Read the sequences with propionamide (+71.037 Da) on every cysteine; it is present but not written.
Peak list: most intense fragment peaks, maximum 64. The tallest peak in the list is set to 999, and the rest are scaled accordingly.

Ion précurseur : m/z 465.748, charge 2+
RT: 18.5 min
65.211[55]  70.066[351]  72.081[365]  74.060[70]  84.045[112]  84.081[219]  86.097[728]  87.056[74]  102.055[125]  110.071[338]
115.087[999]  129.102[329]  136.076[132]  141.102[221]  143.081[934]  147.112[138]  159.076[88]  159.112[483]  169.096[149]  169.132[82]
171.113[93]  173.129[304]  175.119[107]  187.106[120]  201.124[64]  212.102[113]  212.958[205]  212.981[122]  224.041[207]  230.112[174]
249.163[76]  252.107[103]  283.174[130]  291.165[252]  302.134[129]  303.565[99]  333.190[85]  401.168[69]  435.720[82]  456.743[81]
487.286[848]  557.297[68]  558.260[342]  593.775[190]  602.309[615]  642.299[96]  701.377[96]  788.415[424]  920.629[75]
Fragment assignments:
mz,ion
147.112,y1 +K
291.165,y3 +GS
487.286,y5 +PV
602.309,y6 +D
701.377,y7 +V
788.415,y8 +S
143.081,b2 +AA
230.112,b3 +S
129.102,y1-H2O
212.102,b3-H2O
115.087,a2
456.743,parent-H2O²⁺
159.076,internal AS
159.112,internal SV-CO
169.096,internal SV-H2O
187.106,internal SV
302.134,internal SVD
70.066,Imm-P
72.081,Imm-V
84.081,Imm-K-NH3
Peptide: AASVDPVGSK (99%)
Calculated monoisotopic mass: 929.4818 Da | Bond coverage: 6 of 9 | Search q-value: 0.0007 | Taxon: Bos taurus | Termini: one end was not made by the enzyme | Residues the ladder does not order: P6-V7, G8-S9

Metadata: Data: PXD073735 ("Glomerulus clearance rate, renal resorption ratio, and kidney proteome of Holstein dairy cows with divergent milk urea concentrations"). The sample originates from Bos taurus. Sample details: strain: German Holstein; material: kidney cortex and medulla; medium: total mixed ration, 15% crude protein. The peptides result from digestion with trypsin. Instrument for these spectra: Q Exactive HF.